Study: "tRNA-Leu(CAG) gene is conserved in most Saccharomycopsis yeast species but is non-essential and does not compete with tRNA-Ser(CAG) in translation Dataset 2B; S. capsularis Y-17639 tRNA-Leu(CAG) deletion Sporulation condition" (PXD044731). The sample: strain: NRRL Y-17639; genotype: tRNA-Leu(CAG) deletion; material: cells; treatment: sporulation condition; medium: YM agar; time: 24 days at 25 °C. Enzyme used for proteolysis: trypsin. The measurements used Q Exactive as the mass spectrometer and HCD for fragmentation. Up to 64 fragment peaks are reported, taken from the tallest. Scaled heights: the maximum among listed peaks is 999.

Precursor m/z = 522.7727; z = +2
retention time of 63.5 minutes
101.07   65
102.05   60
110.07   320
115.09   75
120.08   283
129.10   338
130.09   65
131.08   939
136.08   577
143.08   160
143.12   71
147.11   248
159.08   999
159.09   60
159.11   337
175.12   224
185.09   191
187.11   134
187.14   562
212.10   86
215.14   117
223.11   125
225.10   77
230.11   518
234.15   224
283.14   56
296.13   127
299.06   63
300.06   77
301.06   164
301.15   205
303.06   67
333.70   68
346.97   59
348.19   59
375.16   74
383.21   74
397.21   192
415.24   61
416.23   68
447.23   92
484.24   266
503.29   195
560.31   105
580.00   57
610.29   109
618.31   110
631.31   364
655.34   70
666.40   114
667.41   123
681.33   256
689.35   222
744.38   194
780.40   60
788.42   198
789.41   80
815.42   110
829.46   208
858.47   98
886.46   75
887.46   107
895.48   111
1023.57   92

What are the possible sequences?
1) SAAAIFSYSK - confident

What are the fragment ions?
115.09 -> int. AA-CO, 120.08 -> immonium F, 129.10 -> y1-H2O, 130.09 -> y1-NH3, 131.08 -> a2, 136.08 -> immonium Y, 143.08 -> int. AA, 147.11 -> y1, 159.08 -> b2, 212.10 -> b3-H2O, 230.11 -> b3, 234.15 -> y2, 283.14 -> b4-H2O, 301.15 -> b4, 348.19 -> int. IFS, 397.21 -> y3, 484.24 -> y4, 631.31 -> y5, 744.38 -> y6, 815.42 -> y7, 886.46 -> y8

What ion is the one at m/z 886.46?
Ion: y8. m/z: 886.46. Corresponds to the last 8 residues (AAIFSYSK), charge 1+.

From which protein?
Lsb3 protein (DASC09_010970, A0AAV5QGL8, Saccharomycopsis crataegensis), residues 151 to 160.